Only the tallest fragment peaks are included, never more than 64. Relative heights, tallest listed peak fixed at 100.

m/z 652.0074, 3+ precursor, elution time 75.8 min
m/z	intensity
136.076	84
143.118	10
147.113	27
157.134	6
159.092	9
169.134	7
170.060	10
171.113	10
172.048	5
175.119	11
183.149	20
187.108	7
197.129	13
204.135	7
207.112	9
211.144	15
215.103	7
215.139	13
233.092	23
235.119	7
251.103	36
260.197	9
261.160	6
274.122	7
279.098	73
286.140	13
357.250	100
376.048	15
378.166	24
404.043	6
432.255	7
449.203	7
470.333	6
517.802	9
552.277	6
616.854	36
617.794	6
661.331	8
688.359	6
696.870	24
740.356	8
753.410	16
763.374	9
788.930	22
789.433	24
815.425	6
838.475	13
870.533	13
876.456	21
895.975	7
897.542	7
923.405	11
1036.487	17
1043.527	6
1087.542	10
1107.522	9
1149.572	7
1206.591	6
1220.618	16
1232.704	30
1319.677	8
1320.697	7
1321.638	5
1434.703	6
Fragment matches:
m/z 136.076: immonium Y
m/z 143.118: VA-CO internal
m/z 147.113: y1
m/z 171.113: VA internal
m/z 183.149: IP-CO internal
m/z 187.108: DV-CO internal
m/z 211.144: IP internal
m/z 215.103: DV internal
m/z 251.103: a2
m/z 260.197: y2
m/z 274.122: LC[Carbamidomethyl] internal
m/z 279.098: b2
m/z 286.140: DVA internal
m/z 357.250: y3
m/z 378.166: b3
m/z 449.203: b4
m/z 470.333: y4
m/z 517.802: y9++
m/z 616.854: y11++
m/z 688.359: y12-NH3++
m/z 696.870: y12++
m/z 753.410: y13++
m/z 788.930: y14++
m/z 789.433: y14++ M+1
m/z 895.975: y16++
m/z 897.542: y8
m/z 1232.704: y11
Match: YDVALC[Carbamidomethyl]PTHDQALIPIK
Confidence in the match: secure
Modified residues: carbamidomethylation on C6; Molecular formula: C88H140N22O26S; Precursor error: -1.3 ppm; Bonds covered: 12 of 16

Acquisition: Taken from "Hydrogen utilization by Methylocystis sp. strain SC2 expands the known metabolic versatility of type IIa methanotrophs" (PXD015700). Organism(s): Methylocystis hydrogenophila. Sample conditions: strain: SC2; material: cells. Proteins were cut into peptides with trypsin. The experiment used Q Exactive as its mass spectrometer.